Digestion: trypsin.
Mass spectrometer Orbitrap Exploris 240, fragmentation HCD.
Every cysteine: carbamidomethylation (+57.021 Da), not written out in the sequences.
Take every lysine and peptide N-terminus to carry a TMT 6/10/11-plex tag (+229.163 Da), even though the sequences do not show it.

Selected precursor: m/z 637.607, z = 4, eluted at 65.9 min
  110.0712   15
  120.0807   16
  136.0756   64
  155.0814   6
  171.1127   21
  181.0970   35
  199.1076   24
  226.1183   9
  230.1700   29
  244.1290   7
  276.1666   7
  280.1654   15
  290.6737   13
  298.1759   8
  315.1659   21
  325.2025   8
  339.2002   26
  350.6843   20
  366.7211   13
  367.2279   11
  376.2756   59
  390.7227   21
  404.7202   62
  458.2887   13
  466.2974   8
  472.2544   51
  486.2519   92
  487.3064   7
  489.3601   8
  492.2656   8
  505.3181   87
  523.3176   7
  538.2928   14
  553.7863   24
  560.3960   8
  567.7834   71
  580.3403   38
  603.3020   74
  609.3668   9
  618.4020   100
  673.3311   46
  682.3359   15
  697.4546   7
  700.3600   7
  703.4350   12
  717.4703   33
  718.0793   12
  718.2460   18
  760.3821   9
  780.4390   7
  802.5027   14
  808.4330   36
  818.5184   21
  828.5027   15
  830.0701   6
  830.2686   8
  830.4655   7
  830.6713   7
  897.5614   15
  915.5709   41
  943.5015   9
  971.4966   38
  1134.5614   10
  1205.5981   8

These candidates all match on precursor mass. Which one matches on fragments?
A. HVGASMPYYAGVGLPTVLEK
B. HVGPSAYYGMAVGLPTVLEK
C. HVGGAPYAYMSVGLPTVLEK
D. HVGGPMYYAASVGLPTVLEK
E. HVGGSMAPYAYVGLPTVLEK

D
A count of matched b and y ions gives 12 for A, 12 for B, 14 for C, 23 for D and 14 for E.

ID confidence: 0.99
Annotated peaks: y(1)+ at 376.2756, y(2)+ at 505.3181, y(3)+ at 618.4020, y(4)+ at 717.4703, y(5)+ at 818.5184, y(6)+ at 915.5709, y(6)++ at 458.2887, b(1)+ at 367.2279, b(2)+ at 466.2974, b(3)+ at 523.3176, b(4)+ at 580.3403, b(4)++ at 290.6737, b(5)++ at 339.2002, b(6)+ at 808.4330, b(6)++ at 404.7202, b(7)+ at 971.4966, b(7)++ at 486.2519, b(8)+ at 1134.5614, b(8)++ at 567.7834, b(9)+ at 1205.5981, b(9)++ at 603.3020, b(11)++ at 682.3359, b(13)++ at 760.3821, y(2)-H2O+ at 487.3064, y(6)-H2O+ at 897.5614, b(11)-H2O++ at 673.3311, a(6)+ at 780.4390, a(7)+ at 943.5015, internal GP at 155.0814, internal GL at 171.1127, internal PT-H2O at 181.0970, internal PT at 199.1076, internal SVG-H2O at 226.1183, internal SVG at 244.1290, internal PTV-H2O at 280.1654, internal PTV at 298.1759, internal ASVG at 315.1659, H immonium at 110.0712, Y immonium at 136.0756, intact tag at 230.1700